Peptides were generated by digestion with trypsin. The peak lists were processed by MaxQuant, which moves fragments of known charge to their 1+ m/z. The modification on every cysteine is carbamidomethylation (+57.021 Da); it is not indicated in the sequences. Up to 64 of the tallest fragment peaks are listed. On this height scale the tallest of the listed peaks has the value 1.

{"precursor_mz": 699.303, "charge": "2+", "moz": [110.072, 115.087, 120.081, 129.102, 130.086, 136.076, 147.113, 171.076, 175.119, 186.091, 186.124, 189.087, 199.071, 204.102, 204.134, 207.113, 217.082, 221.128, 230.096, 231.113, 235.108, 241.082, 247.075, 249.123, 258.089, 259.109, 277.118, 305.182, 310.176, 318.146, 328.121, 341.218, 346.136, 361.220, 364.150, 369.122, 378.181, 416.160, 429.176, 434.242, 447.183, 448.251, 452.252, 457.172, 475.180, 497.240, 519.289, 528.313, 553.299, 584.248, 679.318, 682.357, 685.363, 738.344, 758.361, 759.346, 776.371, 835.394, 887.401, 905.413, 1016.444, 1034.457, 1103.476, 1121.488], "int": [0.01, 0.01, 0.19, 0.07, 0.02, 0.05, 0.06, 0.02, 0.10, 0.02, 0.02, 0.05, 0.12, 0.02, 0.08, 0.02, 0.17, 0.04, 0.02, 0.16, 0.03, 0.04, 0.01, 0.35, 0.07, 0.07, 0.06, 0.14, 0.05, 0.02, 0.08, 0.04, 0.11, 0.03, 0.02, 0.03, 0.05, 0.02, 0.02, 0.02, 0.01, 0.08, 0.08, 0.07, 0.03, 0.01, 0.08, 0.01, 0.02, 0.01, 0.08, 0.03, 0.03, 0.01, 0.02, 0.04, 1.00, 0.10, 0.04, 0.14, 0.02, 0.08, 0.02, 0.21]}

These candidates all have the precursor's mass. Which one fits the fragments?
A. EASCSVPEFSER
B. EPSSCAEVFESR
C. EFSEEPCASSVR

Option: C; peptide: EFSEEPCASSVR. Tally of matched b and y ions: 1 for A, 1 for B and 11 for C.

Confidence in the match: confident
Annotation:
776.37	y7
249.12	a2
1121.49	y10
120.08	F immonium
217.08	int SE
905.41	y8
199.07	int SE-H2O
346.14	b3-H2O
175.12	y1
519.29	y5
679.32	y6
1034.46	y9
448.25	y4
258.09	int PC
259.11	b2-H2O
277.12	b2
189.09	int SE-CO
887.40	y8-H2O
759.35	y7-NH3
361.22	y3
475.18	b4-H2O
235.11	int FS
364.15	b3
1103.48	y10-H2O
1016.44	y9-H2O
230.10	int PC-CO
207.11	int FS-CO
758.36	y7-H2O
416.16	int PCAS